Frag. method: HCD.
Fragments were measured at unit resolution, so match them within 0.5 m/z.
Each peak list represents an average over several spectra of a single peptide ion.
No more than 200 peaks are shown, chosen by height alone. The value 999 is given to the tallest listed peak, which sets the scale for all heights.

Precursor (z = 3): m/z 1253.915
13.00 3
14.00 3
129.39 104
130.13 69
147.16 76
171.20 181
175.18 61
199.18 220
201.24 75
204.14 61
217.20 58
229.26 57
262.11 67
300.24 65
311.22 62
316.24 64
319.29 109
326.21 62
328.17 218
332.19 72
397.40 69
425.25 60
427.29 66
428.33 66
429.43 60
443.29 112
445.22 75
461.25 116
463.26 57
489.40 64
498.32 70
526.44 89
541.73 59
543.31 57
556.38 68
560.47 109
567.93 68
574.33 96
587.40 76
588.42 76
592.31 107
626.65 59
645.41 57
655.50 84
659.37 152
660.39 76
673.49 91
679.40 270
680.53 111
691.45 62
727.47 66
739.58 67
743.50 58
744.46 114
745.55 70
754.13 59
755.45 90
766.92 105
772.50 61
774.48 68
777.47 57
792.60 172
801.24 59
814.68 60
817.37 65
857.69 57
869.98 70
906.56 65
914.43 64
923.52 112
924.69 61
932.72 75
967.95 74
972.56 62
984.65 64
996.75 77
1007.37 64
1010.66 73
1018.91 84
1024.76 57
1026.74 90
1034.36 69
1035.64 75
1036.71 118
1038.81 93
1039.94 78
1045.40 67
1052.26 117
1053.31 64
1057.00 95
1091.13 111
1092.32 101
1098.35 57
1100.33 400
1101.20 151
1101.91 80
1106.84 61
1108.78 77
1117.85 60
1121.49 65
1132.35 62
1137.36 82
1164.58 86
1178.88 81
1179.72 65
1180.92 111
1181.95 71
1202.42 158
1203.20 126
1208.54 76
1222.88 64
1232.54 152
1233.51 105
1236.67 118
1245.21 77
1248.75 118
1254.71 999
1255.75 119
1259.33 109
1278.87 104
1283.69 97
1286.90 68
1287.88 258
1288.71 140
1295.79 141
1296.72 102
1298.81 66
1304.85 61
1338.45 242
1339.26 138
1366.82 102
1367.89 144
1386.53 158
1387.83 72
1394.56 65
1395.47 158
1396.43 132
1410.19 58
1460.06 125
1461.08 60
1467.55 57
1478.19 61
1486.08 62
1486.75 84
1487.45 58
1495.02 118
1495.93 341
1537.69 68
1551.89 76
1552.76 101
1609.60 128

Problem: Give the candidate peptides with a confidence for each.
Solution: {"VVESEDIAENTGLGFPHTSHC[+57.0215]LASGDIMISC[+57.0215]LGDK": "near certain"}

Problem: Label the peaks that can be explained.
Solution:
ion	m/z
y1	147.16
a2	171.20
b2	199.18
y2	262.11
a3	300.24
y3	319.29
b3	328.17
y5-H2O	574.33
y5	592.31
b6	659.37
b6 isotope	660.39
y6	679.40
y6 isotope	680.53
b7	772.50
y7-H2O	774.48
y7	792.60
y8	923.52
y8 isotope	924.69
y17²⁺	932.72
b9	972.56
y9	1036.71
y20²⁺	1100.33
y22²⁺	1202.42
y11	1208.54
y12	1295.79
y12 isotope	1296.72
y13	1366.82
y28²⁺	1495.02

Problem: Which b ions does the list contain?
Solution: b2, b3, b6, b7 and b9.